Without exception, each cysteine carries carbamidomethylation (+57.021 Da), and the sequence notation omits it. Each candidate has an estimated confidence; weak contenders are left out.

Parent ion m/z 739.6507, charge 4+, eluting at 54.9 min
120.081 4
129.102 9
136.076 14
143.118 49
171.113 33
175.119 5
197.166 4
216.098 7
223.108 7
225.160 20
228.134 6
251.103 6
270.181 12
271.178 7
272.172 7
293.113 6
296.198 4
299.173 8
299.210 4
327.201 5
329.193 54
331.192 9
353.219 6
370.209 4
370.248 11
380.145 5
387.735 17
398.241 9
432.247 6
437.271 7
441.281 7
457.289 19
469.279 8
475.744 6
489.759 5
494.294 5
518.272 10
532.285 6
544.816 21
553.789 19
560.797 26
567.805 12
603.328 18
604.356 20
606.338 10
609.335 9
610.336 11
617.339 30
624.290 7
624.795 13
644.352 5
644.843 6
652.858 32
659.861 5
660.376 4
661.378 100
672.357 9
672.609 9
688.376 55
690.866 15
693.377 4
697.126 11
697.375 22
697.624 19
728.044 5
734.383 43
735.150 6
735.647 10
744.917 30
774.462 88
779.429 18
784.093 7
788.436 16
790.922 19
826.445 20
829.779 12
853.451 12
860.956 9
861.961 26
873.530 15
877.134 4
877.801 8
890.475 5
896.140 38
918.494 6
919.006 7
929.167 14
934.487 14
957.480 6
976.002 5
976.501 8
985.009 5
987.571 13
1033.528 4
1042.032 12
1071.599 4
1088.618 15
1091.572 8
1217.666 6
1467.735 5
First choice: GLVGAAHTRQELAAISYETNVLGFKGPR (prob. 99%)
Modified residues: none; Error: +0.4 ppm; Explained intensity: 84%; Backbone bonds with an ion: 24 of 27; Order taken from the database: G1-L2, T8-R9, Q10-E11
Marked peaks: 120.081 imm F | 136.076 imm Y | 143.118 a2 | 171.113 b2 | 175.119 y1 | 216.098 int TN | 223.108 int SY-CO | 228.134 int VGA | 251.103 int SY | 270.181 b3 | 272.172 y2 | 293.113 int YE | 299.173 int VGAA | 299.210 a4 | 327.201 b4 | 329.193 y3 | 331.192 y6^2+ | 370.248 a5 | 380.145 int SYE | 387.735 y7^2+ | 398.241 b5 | 432.247 b9^2+ | 437.271 y8^2+ | 441.281 a6 | 457.289 y4 | 469.279 b6 | 494.294 y9^2+ | 544.816 y10^2+ | 560.797 b11^2+ | 604.356 y5 | 606.338 b7 | 609.335 y11^2+ | 617.339 b12^2+ | 644.352 y6-NH3 | 652.858 b13^2+ | 661.378 y6 | 672.357 y25^4+ | 672.609 y25^4+ isotope | 688.376 b14^2+ | 690.866 y12^2+ | 697.126 y26^4+ | 697.375 y26^4+ isotope | 697.624 y26^4+ 2nd isotope | 728.044 b21^3+ | 734.383 y13^2+ | 735.150 precursor-H2O^4+ | 744.917 b15^2+ | 774.462 y7 | 779.429 b16-H2O^2+ | 784.093 y21^3+ | 788.436 b16^2+ | 790.922 y14^2+ | 826.445 y15^2+ | 829.779 y22^3+ | 853.451 y23^3+ | 860.956 b17-H2O^2+ | 861.961 y16^2+ | 873.530 y8 | 877.134 y24^3+ | 896.140 y25^3+ | 929.167 y26^3+ | 934.487 b18^2+ | 976.002 b19-H2O^2+ | 976.501 b19-NH3^2+ | 985.009 b19^2+ | 987.571 y9 | 1033.528 b20-NH3^2+ | 1042.032 b20^2+ | 1071.599 y10-NH3 | 1088.618 y10 | 1091.572 b21^2+ | 1217.666 y11

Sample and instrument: organism=Homo sapiens. The digestion used trypsin. Fragmentation technique: HCD.